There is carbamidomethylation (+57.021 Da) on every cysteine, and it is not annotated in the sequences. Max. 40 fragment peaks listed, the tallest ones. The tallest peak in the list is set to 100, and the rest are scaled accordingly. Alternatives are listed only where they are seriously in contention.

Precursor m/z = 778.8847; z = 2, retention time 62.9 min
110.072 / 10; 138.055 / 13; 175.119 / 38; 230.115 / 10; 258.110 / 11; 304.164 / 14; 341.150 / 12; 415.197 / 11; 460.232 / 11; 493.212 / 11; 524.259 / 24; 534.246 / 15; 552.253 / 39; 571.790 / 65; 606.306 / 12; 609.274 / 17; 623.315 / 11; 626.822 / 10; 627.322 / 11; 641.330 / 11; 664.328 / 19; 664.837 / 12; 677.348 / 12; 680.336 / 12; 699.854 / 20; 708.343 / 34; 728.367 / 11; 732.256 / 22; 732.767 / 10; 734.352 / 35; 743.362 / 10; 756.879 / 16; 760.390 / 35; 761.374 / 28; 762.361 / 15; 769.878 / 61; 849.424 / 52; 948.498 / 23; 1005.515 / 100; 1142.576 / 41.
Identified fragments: 1005.515 (y10), 571.790 (y11++), 769.878 (prec-H2O++), 849.424 (y8), 1142.576 (y11), 552.253 (b6), 175.119 (y1), 760.390 (y7-H2O), 708.343 (b8), 761.374 (b9-H2O), 524.259 (a6), 948.498 (y9), 699.854 (y14++), 664.328 (y13++), 609.274 (b7), 762.361 (b9-NH3), 534.246 (b6-H2O), 677.348 (y6), 606.306 (y5), 627.322 (y12-H2O++ iso1), 415.197 (b5), 728.367 (y15++), 110.072 (imm(H)), 626.822 (y12-H2O++), 230.115 (b3)
Shortlist:
  TGAGQHGVATATVCAR, confident, 99%
PTMs: only the fixed ones
Precursor error: +1.5 ppm
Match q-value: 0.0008
Termini: one end was not made by the enzyme
Order taken from the database: G4-Q5, A9-T10, T12-A15

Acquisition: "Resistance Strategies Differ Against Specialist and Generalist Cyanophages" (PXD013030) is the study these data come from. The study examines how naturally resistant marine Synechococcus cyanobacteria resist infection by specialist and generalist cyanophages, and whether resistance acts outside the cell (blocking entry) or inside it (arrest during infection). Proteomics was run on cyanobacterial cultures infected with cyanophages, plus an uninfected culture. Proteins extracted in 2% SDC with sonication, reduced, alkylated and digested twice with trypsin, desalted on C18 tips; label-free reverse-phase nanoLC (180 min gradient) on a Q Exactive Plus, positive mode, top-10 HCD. Protein cleavage by trypsin. These are HCD spectra.